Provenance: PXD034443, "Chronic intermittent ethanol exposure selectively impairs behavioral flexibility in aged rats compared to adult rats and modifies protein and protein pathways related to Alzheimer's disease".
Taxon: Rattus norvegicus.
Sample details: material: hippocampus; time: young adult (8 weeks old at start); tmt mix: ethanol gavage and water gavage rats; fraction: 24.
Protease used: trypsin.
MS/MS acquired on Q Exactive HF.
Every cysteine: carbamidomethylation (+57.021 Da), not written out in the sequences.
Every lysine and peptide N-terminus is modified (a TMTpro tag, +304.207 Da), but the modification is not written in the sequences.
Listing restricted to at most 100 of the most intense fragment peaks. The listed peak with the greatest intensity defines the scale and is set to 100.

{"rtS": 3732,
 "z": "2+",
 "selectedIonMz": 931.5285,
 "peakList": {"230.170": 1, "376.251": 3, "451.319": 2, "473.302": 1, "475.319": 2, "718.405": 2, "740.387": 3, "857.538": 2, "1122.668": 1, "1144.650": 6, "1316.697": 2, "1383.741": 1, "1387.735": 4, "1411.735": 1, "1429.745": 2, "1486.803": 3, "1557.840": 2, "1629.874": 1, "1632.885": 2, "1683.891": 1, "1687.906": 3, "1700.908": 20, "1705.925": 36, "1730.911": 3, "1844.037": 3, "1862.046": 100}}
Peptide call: AVAGDASESALLK, carrying a sodium ion in place of a proton (+21.982 Da) at an undetermined site
Estimated confidence: 40%
Fragment matches: 1862.046 [precursor]; 1144.650 [y8]; 1387.735 [y11]; 1486.803 [y12]; 376.251 [b1]; 1316.697 [y10]; 475.319 [b2]; 718.405 [b5]; 451.319 [y1]; 1411.735 [b12]; 1383.741 [a12]